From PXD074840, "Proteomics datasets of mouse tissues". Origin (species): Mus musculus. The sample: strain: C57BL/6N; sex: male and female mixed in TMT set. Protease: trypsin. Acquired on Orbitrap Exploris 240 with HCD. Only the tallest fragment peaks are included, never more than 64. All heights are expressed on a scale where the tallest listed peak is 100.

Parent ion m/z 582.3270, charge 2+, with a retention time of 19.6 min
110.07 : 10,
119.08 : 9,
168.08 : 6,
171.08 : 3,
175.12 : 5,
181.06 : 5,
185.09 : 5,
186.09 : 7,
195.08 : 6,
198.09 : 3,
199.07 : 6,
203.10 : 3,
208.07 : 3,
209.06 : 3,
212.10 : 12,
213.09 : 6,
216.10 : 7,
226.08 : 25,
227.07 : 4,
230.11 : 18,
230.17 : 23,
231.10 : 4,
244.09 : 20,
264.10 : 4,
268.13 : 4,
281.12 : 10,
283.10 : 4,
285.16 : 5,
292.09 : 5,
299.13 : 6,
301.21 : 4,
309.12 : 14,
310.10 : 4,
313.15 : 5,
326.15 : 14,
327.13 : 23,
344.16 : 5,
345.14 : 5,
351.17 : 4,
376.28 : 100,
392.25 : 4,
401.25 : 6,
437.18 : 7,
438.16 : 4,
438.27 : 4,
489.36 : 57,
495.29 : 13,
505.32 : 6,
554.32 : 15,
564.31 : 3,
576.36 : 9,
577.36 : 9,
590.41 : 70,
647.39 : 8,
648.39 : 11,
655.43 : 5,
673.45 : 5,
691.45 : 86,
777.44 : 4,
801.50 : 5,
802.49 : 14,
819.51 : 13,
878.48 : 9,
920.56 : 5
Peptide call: ENTQTTIK(+229.16)
Probability correct: 99%
Modified residues: a TMT 6/10/11-plex tag on K8
Chemical formula: C46[13C]4H87N12[15N]O18
Bonds covered: 6 of 7
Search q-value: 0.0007
Protein: Heterogeneous nuclear ribonucleoprotein K (Hnrnpk, P61979)
Residues: 172-179
Protein's organism: Mus musculus
Peak identities: int TT-H2O at 185.09, int TT at 203.10, int TQ-H2O at 212.10, a2 at 216.10, b2-H2O at 226.08, b2-NH3 at 227.07, int TQ at 230.11, whole tag at 230.17, b2 at 244.09, int NTQ-H2O at 326.15, b3-H2O at 327.13, int NTQ at 344.16, b3 at 345.14, y1 at 376.28, y5-H2O²⁺ at 401.25, y2 at 489.36, y3 at 590.41, y4-H2O at 673.45, y4 at 691.45, y5-H2O at 801.50, y5-NH3 at 802.49, y5 at 819.51, y6 at 920.56